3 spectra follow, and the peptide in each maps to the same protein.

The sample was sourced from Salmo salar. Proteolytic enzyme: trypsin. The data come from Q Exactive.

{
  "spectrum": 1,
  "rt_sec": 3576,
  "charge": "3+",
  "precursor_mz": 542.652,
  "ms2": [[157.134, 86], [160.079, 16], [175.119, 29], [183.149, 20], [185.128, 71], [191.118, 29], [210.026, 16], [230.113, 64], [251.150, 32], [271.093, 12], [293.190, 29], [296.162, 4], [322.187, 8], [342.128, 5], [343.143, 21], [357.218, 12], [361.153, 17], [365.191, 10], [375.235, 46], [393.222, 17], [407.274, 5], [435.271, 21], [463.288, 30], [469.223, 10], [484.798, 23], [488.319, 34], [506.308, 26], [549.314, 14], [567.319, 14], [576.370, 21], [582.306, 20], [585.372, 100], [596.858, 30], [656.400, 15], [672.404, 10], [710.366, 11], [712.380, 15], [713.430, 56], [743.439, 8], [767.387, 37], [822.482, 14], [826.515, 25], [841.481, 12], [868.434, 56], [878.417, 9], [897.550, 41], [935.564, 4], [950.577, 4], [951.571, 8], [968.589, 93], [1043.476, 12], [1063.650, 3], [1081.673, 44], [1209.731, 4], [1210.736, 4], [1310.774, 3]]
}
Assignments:
157.134 → a2
185.128 → b2
230.113 → internal TQ
251.150 → internal IH
322.187 → internal AIH
343.143 → internal MTQ-H2O
357.218 → y6^2
361.153 → internal MTQ
393.222 → internal AAIH
463.288 → y4
484.798 → y9^2
576.370 → y5
596.858 → y11-NH3^2
713.430 → y6
826.515 → y7
897.550 → y8
950.577 → y9-H2O
951.571 → y9-NH3
968.589 → y9
1081.673 → y10
1209.731 → y11
1210.736 → y11 M+1
1310.774 → y12
Top candidate: LAMTQIAAIHISTKK
Certainty: secure, 99%
Likely also present: AILHNYSEDPITVR, 3+, precursor 543.29. Ions: y1 175.119, y3 375.235, b4 435.271, y4 488.319, b5 549.314, y5 585.372, b6 712.380, b9 1043.476

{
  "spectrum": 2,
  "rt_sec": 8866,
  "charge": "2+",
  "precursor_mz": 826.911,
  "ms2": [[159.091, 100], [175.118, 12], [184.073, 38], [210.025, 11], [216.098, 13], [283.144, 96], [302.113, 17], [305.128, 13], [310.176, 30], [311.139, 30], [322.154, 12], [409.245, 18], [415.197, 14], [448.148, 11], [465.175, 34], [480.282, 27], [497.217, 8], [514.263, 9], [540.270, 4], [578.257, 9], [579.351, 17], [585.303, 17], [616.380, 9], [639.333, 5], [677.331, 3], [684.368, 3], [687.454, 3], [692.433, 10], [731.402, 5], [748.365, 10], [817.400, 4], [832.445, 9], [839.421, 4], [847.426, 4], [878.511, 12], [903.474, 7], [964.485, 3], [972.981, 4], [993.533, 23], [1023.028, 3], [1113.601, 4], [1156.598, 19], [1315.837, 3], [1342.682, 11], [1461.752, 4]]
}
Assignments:
159.091 → imm(W)
283.144 → a2
302.113 → internal DW
310.176 → y2
311.139 → b2
409.245 → y3
415.197 → internal DWI
465.175 → internal WYD
480.282 → y4
497.217 → b3
514.263 → internal DWIV
578.257 → internal YDWI
579.351 → y5
692.433 → y6
878.511 → y7
993.533 → y8
1156.598 → y9
1342.682 → y10
Top candidate: YFWYDWIVAVYK
Certainty: secure, 99%

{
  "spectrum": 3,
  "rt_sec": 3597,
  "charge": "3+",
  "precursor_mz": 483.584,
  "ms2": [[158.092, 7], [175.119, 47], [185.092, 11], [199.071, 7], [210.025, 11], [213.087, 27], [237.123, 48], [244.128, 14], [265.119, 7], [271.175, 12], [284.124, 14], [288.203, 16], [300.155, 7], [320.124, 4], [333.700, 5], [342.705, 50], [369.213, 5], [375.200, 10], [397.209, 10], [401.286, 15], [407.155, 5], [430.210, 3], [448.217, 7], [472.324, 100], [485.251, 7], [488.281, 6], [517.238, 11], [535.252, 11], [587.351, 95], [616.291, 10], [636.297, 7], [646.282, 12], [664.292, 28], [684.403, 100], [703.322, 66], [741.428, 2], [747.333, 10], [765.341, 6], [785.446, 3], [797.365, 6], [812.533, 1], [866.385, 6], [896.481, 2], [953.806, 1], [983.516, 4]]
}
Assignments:
158.092 → y1-NH3
175.119 → y1
185.092 → internal PD-CO
213.087 → internal PD
244.128 → b2
271.175 → y2-NH3
284.124 → b3-NH3
288.203 → y2
300.155 → internal DAL
320.124 → internal DGF
333.700 → y6-H2O^2
342.705 → y6^2
397.209 → internal PDAL
401.286 → y3
407.155 → internal DGFS
430.210 → b4-H2O
448.217 → b4
472.324 → y4
517.238 → b5-H2O
535.252 → b5
587.351 → y5
636.297 → a6
646.282 → b6-H2O
664.292 → b6
684.403 → y6
747.333 → b7-H2O
765.341 → b7
785.446 → y7
896.481 → y8-H2O
983.516 → y9-H2O
Top candidate: KDGFSETPDALIR
Certainty: secure, 99%
Likely also present: TYSMYFR, 2+, precursor 484.22. Ions: b2 265.119, y3 485.251, y4 616.291, y5 703.322, y6 866.385

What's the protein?
EGF-like domain-containing protein (LOC106606371, A0A1S3S0Q1).

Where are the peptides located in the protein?
YFWYDWIVAVYK (311-322), LAMTQIAAIHISTKK (399-413), KDGFSETPDALIR (413-425).

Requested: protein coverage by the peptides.
8% (39 of 512 residues).